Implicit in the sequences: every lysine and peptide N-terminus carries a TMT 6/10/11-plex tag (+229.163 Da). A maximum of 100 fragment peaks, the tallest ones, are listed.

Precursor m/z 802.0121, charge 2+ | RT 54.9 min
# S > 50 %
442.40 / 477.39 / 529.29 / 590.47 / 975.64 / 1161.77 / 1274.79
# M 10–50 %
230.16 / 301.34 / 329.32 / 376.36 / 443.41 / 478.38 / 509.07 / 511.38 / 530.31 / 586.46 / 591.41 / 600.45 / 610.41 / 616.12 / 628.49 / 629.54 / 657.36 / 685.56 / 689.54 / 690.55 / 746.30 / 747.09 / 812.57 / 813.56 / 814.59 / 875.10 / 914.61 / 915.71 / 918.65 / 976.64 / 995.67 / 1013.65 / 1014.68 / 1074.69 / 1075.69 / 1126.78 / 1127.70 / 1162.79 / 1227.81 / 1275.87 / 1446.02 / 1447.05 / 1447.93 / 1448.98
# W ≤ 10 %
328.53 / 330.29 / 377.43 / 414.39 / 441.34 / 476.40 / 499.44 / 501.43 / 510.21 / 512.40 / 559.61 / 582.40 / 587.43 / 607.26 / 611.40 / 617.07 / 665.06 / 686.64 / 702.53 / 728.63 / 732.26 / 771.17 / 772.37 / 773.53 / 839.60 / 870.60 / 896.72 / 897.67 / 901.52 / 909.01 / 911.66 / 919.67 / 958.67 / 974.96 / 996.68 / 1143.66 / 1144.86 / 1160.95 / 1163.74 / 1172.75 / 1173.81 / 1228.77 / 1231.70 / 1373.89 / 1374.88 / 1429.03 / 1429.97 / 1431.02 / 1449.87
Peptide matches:
* VISVGQTVITK | confident, 99%
Modifications: only the fixed ones
Elemental formula: C67[13C]8H133N15[15N]2O20
Mass error: -1.6 ppm
Intensity explained: 71%
Bonds covered: 10 of 10
Protein: Lysine-specific demethylase 4C (KDM4C, Q9H3R0)
Species: Homo sapiens
Precursor neutral mass: 1602.010 Da
Residues whose order the peaks leave open: none
Marked peaks:
a1 301.34
b1 329.32
y1 376.36
y1 isotope 377.43
a2 414.39
b2 442.40
b2 isotope 443.41
y2 477.39
y2 isotope 478.38
a3 501.43
b3-H2O 511.38
b3 529.29
b3 isotope 530.31
y3 590.47
y3 isotope 591.41
a4 600.45
b4-H2O 610.41
b4-H2O isotope 611.40
b4 628.49
b4 isotope 629.54
b5 685.56
b5 isotope 686.64
y4 689.54
y4 isotope 690.55
b6 813.56
b6 isotope 814.59
b7-H2O 896.72
y6-NH3 901.52
b7 914.61
b7 isotope 915.71
y6 918.65
y6 isotope 919.67
y7-NH3 958.67
y7 975.64
y7 isotope 976.64
b8-H2O 995.67
b8 1013.65
b8 isotope 1014.68
y8 1074.69
b9 1126.78
b9 isotope 1127.70
y9-H2O 1143.66
y9 1161.77
y9 isotope 1162.79
b10 1227.81
b10 isotope 1228.77
y10 1274.79
y10 isotope 1275.87

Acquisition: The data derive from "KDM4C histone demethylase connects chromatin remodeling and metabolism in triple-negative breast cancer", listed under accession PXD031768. This sample is of Homo sapiens origin. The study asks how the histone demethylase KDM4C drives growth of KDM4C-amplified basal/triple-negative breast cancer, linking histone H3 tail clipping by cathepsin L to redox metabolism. Recorded for this sample: extract: KDM4C chromatin immunoprecipitation (RIME). Digestion: trypsin. Mass spectrometer: LTQ Orbitrap Velos. Fragmentation method: CID. Fragment masses are of low resolution, good to about 0.5 m/z.